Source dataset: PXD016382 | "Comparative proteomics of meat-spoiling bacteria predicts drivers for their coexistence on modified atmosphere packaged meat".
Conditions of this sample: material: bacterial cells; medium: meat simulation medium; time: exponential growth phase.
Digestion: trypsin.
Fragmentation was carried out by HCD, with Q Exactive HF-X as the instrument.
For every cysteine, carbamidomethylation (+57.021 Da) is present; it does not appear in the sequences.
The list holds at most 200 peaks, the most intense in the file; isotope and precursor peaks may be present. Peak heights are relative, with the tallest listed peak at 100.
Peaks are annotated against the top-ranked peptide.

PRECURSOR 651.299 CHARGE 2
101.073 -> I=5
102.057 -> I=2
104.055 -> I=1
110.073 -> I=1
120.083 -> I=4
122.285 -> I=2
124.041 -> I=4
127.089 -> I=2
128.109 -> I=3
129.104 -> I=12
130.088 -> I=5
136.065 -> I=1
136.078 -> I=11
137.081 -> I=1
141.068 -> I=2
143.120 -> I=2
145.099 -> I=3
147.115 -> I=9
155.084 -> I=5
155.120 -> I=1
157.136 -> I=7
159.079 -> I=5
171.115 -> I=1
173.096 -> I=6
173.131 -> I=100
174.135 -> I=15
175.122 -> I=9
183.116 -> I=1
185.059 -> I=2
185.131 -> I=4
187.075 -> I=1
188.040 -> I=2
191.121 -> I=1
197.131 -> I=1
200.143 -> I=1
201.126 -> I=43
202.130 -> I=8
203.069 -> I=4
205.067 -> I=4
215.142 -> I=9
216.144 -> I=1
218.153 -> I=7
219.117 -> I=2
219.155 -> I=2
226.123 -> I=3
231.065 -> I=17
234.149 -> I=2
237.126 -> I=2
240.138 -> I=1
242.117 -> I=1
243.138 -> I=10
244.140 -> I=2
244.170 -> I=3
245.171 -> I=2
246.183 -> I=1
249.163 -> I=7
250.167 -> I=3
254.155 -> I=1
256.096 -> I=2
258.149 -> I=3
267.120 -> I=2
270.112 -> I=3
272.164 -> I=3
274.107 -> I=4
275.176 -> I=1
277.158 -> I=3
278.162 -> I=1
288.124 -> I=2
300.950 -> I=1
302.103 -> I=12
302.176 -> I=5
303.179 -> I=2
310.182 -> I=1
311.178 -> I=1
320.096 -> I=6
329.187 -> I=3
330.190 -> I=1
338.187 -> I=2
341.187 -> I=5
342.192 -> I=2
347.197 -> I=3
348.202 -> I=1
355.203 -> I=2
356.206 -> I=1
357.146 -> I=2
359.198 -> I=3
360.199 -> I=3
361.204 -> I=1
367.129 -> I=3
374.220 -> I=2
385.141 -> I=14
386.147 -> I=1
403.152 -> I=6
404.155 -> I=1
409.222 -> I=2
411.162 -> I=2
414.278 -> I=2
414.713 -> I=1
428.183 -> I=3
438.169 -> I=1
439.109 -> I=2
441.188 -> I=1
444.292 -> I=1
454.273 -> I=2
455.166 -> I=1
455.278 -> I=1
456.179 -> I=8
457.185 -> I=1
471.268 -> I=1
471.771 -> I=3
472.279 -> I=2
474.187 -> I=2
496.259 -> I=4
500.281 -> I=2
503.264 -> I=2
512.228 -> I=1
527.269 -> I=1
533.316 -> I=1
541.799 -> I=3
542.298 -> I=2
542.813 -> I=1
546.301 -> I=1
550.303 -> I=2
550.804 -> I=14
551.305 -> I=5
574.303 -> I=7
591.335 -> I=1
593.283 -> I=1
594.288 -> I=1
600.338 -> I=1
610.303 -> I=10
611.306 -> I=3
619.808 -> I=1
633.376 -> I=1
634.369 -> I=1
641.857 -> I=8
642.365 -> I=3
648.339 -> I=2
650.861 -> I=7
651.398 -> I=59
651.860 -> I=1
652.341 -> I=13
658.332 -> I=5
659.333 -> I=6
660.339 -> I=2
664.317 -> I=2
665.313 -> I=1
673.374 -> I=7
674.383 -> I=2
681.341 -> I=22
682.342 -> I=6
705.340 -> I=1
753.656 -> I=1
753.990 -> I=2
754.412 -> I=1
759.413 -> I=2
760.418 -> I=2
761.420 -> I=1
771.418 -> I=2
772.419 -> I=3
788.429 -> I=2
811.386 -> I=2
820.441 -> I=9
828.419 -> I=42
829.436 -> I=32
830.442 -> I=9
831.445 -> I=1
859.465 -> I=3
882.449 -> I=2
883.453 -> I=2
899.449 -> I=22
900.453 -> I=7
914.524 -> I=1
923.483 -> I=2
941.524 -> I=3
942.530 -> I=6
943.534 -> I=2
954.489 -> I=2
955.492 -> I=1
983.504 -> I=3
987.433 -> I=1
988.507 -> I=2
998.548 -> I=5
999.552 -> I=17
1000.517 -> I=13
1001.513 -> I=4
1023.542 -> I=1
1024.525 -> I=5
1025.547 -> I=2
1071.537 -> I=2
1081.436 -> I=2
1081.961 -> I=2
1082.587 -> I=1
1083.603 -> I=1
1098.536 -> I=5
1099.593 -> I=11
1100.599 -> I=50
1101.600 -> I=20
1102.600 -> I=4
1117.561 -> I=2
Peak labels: y1 at 175.122; y2 at 338.187; y3 at 409.222; y4 at 496.259; y5 at 610.303; y6 at 681.341; y7 at 828.419; y7^2+ at 414.713; y8 at 899.449; y10 at 1071.537; b2 at 231.065; b3 at 302.103; b4 at 403.152; b5 at 474.187; y6-NH3 at 664.317; y7-NH3 at 811.386; y10-H2O^2+ at 527.269; b4-H2O at 385.141; b5-H2O at 456.179; a2 at 203.069; a3 at 274.107; int(DAT-H2O) at 270.112; int(DAT) at 288.124; Imm-F at 120.083; Imm-Y at 136.078; Imm-Y iso1 at 137.081; b4-H2O iso1 at 386.147; b4 iso1 at 404.155; b5-H2O iso1 at 457.185; y5 iso1 at 611.306; y6 iso1 at 682.342; y8 iso1 at 900.453
Proposed peptides:
- DDATAFANSAYR: 99%
PTMs: none
Formula: C55H80N16O21
Explained intensity: 22%
Protein: UPF0346 protein BTBSAS_140029 (BTBSAS_140029, A0A1D2KRY6)
Precursor neutral mass: 1300.583 Da
Stretches of unproven order: none